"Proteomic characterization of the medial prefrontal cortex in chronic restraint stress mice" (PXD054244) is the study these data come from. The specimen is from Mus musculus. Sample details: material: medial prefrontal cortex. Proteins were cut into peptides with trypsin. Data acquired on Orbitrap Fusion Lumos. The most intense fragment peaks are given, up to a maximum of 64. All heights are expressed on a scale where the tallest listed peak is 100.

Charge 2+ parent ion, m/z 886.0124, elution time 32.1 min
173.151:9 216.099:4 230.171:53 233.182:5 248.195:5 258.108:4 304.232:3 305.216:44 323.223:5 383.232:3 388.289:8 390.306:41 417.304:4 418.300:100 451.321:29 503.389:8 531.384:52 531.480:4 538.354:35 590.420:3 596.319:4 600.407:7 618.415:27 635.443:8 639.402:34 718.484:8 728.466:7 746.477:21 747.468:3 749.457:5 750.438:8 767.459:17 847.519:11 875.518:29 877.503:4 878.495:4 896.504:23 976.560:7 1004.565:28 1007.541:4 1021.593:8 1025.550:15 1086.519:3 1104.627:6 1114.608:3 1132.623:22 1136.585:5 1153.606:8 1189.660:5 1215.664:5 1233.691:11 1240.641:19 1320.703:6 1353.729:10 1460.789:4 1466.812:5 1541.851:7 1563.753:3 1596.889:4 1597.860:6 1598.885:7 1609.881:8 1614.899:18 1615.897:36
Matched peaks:
451.321 y1
538.354 y2
639.402 y3
767.459 y4
896.504 y5
1025.550 y6
1153.606 y7
1240.641 y8
1353.729 y9
418.300 b1
531.384 b2
618.415 b3
746.477 b4
875.518 b5
1004.565 b6
1132.623 b7
1320.703 b9
749.457 y4-H2O
750.438 y4-NH3
878.495 y5-H2O
1007.541 y6-H2O
1136.585 y7-NH3
600.407 b3-H2O
728.466 b4-H2O
1114.608 b7-H2O
1215.664 b8-H2O
390.306 a1
503.389 a2
590.420 a3
718.484 a4
847.519 a5
976.560 a6
1104.627 a7
877.503 precursor-NH3++
216.099 internal SQ
258.108 internal QE
305.216 cleaved tag
Matches:
1. [TMTpro]-LLSQEEQTSK[TMTpro] (0.99)
Modifications: a TMTpro tag on the N-terminus and a TMTpro tag on K10
Formula: C64[13C]14H133N15[15N]4O26
Calculated mass: 1770.0020 Da
Precursor error: +4.6 ppm
Matched intensity: 73%
Backbone bonds with an ion: 9 of 9
Organism: Mus musculus
Neutral mass: 1770.010 Da
Residues the ladder does not order: none